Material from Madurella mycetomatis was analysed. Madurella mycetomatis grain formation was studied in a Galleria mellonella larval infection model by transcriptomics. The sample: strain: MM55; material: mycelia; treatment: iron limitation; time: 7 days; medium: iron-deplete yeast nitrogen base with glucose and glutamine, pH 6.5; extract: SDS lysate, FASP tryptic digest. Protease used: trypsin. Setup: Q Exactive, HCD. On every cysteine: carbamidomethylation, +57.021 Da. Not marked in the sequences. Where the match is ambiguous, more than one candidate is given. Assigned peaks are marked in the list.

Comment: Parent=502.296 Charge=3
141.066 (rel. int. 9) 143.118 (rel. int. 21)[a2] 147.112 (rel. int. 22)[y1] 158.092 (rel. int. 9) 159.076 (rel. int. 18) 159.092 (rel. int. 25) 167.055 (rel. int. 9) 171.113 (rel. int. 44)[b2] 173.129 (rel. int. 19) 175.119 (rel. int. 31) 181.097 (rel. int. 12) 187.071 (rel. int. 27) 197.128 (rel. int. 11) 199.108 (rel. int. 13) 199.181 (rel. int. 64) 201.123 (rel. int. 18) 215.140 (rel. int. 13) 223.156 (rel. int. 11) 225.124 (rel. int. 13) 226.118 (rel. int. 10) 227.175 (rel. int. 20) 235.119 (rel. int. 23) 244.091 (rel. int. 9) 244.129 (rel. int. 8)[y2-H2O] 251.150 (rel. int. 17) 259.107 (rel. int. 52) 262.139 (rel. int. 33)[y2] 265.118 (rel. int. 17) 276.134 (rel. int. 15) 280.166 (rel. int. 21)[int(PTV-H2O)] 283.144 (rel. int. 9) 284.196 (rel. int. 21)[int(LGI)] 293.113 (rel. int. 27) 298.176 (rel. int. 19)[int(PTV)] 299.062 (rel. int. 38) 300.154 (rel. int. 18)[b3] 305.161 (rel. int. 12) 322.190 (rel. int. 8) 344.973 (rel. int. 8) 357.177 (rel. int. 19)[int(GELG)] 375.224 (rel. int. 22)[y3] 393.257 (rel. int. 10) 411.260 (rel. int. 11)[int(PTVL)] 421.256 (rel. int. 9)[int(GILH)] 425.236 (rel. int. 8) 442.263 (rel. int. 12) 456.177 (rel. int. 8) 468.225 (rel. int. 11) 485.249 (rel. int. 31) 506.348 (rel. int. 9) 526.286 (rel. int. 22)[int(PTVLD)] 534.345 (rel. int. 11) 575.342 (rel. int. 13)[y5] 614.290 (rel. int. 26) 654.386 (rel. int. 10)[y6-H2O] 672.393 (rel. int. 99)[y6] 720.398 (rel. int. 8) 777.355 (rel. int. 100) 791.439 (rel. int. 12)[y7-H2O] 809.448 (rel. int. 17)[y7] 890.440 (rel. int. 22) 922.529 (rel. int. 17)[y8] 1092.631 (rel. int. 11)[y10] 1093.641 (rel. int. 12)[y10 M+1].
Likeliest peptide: IGELGILHPTVLDK - 0.99
Formula: C69H117N17O20
Theoretical neutral mass: 1503.8661 Da
Backbone bonds with an ion: 10 of 13
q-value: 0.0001
From protein: phenylalanine--tRNA ligase (MMYC01_205597, A0A175VYR4)
Protein positions: 564-577
Precursor neutral mass: 1503.866 Da
Residues whose order the peaks leave open: I1-G2, G5-I6, T10-V11